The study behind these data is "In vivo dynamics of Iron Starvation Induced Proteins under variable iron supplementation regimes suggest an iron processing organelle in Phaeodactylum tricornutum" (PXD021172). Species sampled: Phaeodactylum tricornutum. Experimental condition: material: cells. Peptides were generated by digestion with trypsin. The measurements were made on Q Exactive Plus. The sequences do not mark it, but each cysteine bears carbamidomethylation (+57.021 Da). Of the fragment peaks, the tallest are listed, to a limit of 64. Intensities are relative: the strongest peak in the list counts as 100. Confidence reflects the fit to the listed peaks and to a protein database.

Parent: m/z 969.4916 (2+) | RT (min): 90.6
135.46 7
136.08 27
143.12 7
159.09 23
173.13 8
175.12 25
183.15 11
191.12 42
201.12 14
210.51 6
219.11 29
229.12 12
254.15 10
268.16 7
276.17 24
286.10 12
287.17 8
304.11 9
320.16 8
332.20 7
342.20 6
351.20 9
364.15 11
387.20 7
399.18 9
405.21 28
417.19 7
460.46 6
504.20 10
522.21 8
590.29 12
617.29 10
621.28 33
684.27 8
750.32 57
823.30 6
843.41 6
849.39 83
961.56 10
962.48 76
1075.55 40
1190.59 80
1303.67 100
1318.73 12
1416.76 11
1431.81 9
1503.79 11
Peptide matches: {"AFTDSILDLIVETDETR": "99%"}
Modifications: none | Precursor mass error: +2.9 ppm | Share of listed intensity explained: 79% | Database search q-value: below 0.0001 | Species: Phaeodactylum tricornutum | Observed mass: 1936.969 Da | Residues whose order the peaks leave open: A1-F2, T13-D14
Fragment matches: 173.13 -> internal SI-CO, 175.12 -> y1, 191.12 -> a2, 201.12 -> internal SI, 219.11 -> b2, 229.12 -> internal LD, 276.17 -> y2, 286.10 -> internal TDS-H2O, 304.11 -> internal TDS, 320.16 -> b3, 342.20 -> internal ILD, 364.15 -> internal FTD, 387.20 -> y3-H2O, 405.21 -> y3, 417.19 -> internal TDSI, 504.20 -> b5-H2O, 522.21 -> b5, 617.29 -> b6-H2O, 621.28 -> y5, 750.32 -> y6, 849.39 -> y7, 962.48 -> y8, 1075.55 -> y9, 1190.59 -> y10, 1303.67 -> y11, 1416.76 -> y12, 1503.79 -> y13